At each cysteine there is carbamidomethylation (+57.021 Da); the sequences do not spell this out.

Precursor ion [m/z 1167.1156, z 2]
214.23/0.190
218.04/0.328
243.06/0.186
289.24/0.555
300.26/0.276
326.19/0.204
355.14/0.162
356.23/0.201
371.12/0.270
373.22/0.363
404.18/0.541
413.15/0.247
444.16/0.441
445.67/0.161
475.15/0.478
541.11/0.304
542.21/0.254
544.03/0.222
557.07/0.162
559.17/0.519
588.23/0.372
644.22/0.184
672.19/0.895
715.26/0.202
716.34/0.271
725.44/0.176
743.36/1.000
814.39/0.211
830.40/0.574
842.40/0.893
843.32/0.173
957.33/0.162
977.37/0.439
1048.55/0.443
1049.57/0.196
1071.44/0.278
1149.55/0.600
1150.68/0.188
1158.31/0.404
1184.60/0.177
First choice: KMLADLAVNDLTAFNQLADAAK
Confidence in the match: almost certain
Modifications: none
Formula: C102H169N27O33S
Calculated monoisotopic mass: 2332.2097 Da
Mass error: +3.0 ppm
Explained intensity: 85%
Bond coverage: 17 of 21
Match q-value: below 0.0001
Protein match: Large ribosomal subunit protein bL20 (rplT, P55873)
Residues: 93-114
Species: Bacillus subtilis
Order taken from the database: K1-L3, N9-D10, A21-K22
Assignments:
218.04 y2
243.06 b2-NH3
289.24 y3
355.14 b3-H2O
356.23 b3-NH3
373.22 b3
404.18 y4
444.16 b4
475.15 y5
541.11 b5-H2O
559.17 b5
588.23 y6
644.22 a6
672.19 b6
715.26 a7
716.34 y7
725.44 b7-H2O
743.36 b7
814.39 a8
830.40 y8
842.40 b8
843.32 b8 13C
977.37 y9
1048.55 y10
1049.57 y10 13C
1071.44 b10
1149.55 y11
1150.68 y11 13C
1158.31 p-H2O++
1184.60 b11

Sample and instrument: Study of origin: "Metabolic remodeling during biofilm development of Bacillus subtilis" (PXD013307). The sample derives from Bacillus subtilis subsp. subtilis NCIB 3610 = ATCC 6051 = DSM 10. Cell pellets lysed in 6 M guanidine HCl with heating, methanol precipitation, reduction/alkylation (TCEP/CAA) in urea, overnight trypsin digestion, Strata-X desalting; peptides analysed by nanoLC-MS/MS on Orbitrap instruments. Sample conditions: strain: NCIB 3610; material: pellicle biofilm cells; time: 32 h. The proteins were cleaved with trypsin. Fragmentation technique: HCD. Fragment tolerance: 0.5 m/z.